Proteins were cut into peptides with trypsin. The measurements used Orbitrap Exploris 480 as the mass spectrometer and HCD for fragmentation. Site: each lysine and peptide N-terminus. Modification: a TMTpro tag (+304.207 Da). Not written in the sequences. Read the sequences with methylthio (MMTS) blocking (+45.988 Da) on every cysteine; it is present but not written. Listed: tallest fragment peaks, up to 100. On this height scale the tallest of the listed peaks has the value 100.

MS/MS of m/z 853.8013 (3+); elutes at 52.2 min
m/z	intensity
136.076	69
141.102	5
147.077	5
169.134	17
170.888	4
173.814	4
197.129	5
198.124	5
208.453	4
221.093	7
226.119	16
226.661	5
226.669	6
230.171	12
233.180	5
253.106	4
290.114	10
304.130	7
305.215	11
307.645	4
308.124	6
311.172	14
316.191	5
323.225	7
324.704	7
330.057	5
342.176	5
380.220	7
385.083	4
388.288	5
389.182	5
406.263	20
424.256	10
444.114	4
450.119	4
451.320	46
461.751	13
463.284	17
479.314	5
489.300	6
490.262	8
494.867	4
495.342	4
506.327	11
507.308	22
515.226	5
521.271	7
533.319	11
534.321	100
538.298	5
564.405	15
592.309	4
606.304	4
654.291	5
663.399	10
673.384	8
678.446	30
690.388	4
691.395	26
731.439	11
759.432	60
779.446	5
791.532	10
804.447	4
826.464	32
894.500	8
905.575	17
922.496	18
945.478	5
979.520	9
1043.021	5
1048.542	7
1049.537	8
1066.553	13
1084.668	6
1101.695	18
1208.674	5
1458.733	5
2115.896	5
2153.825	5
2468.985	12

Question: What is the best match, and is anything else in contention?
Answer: TGAPQYGSYGTAPVNLNIK
Estimated probability: 99%

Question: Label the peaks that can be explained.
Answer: 136.076 [immonium Y], 169.134 [internal-PV-CO], 197.129 [internal-PV], 198.124 [internal-PQ-CO], 221.093 [internal-YG], 226.119 [internal-PQ], 290.114 [internal-YGS-H2O], 305.215 [whole tag], 308.124 [internal-YGS], 311.172 [internal-PVN], 342.176 [internal-NLN], 389.182 [internal-PQY], 406.263 [b1], 424.256 [internal-PVNL], 451.320 [y1], 463.284 [b2], 506.327 [a3], 534.321 [b3], 538.298 [internal-PVNLN], 564.405 [y2], 678.446 [y3], 731.439 [a5], 759.432 [b5], 791.532 [y4], 894.500 [a6], 905.575 [y5], 922.496 [b6], 979.520 [b7], 1048.542 [b8-H2O], 1049.537 [b8-H2O iso1], 1066.553 [b8], 1084.668 [y7-NH3], 1101.695 [y7]

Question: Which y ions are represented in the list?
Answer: y1, y2, y3, y4, y5 and y7.